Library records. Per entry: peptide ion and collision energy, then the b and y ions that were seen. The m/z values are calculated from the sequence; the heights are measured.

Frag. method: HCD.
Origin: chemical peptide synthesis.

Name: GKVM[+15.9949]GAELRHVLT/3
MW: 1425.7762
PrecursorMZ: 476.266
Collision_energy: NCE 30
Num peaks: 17
120.066 29 y1
186.124 16 b2
233.150 12 y2
285.192 5 b3
369.735 3 y6^2
432.228 2 b4
479.761 5 b9^2
498.285 3 y9^2
548.290 100 b10^2
560.286 2 b6
571.803 6 y10^2
597.824 89 b11^2
621.337 9 y11^2
654.366 15 b12^2
689.329 3 b7
867.505 2 y7
995.563 3 y9

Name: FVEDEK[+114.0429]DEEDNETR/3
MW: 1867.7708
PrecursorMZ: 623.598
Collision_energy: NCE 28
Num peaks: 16
175.119 20 y1
247.144 60 b2
276.167 39 y2
405.209 19 y3
519.252 45 y4
620.256 7 b5
625.268 26 y9^2
634.279 69 y5
689.789 18 y10^2
747.303 30 y11^2
763.322 70 y6
811.824 97 y12^2
861.358 33 y13^2
892.364 49 y7
1007.391 100 y8
1249.529 13 y9

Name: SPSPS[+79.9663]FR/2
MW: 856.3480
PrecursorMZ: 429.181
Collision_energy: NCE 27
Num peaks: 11
175.119 36 y1
185.092 100 b2
272.124 19 b3
293.623 26 y4^2
322.187 29 y2
337.139 15 y5^2
385.665 59 y6^2
489.186 8 y3
586.238 12 y4
673.271 27 y5
683.244 3 b6

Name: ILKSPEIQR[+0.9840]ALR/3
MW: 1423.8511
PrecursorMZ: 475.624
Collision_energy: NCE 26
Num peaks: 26
175.119 27 y1
227.175 38 b2
258.666 4 y4^2
270.181 2 b5^2
288.203 21 y2
322.696 16 y5^2
334.703 26 b6^2
355.270 8 b3
359.240 82 y3
379.238 13 y6^2
391.245 9 b7^2
442.302 15 b4
455.274 17 b8^2
492.285 19 y8^2
516.325 78 y4
535.801 18 y9^2
569.335 7 b10^2
599.849 89 y10^2
644.384 66 y5
656.391 47 y11^2
668.398 100 b6
757.468 12 y6
781.482 24 b7
909.540 4 b8
983.563 12 y8
1070.595 10 y9

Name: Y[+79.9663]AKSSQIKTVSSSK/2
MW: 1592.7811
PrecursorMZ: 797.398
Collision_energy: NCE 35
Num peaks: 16
147.113 18 y1
234.145 49 y2
321.177 39 y3
408.209 100 y4
443.169 19 b3
507.277 41 y5
608.325 71 y6
640.364 65 y12^2
675.883 12 y13^2
736.420 62 y7
745.292 20 b6
849.504 33 y8
858.376 43 b7
986.471 16 b8
1064.595 49 y10
1151.627 83 y11

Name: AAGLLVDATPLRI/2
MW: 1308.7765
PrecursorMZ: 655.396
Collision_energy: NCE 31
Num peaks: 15
143.081 9 b2
200.103 48 b3
288.203 3 y2
313.187 57 b4
426.271 26 b5
498.340 32 y4
525.340 6 b6
599.388 19 y5
640.366 2 b7
670.425 47 y6
785.452 98 y7
884.520 100 y8
997.604 65 y9
1110.688 2 y10
1167.710 7 y11

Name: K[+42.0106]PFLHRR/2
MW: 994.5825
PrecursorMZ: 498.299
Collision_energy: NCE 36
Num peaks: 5
175.119 96 y1
268.166 11 b2
413.246 100 y6^2
415.234 28 b3
728.431 11 y5

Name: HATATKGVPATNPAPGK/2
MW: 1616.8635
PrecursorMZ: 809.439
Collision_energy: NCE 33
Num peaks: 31
147.113 6 y1
204.134 9 y2
209.103 33 b2
301.187 100 y3
310.151 8 b3
372.224 4 y4
381.188 7 b4
469.277 23 y5
482.236 7 b5
575.304 8 b12^2
583.320 4 y6
610.331 12 b6
623.831 6 b13^2
659.349 11 b14^2
667.352 7 b7
684.367 3 y7
705.391 8 y15^2
740.910 4 y16^2
766.421 34 b8
852.457 38 y9
863.473 2 b9
934.510 5 b10
951.526 3 y10
1008.547 20 y11
1035.558 3 b11
1136.642 6 y12
1149.601 12 b12
1237.690 7 y13
1308.727 5 y14
1317.691 24 b14
1409.775 9 y15

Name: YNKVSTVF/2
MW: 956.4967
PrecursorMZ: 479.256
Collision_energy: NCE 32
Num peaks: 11
166.086 100 y1
265.155 10 y2
278.114 8 b2
406.208 9 b3
505.277 19 b4
552.303 2 y5
592.309 3 b5
680.398 8 y6
693.357 24 b6
792.425 5 b7
794.441 5 y7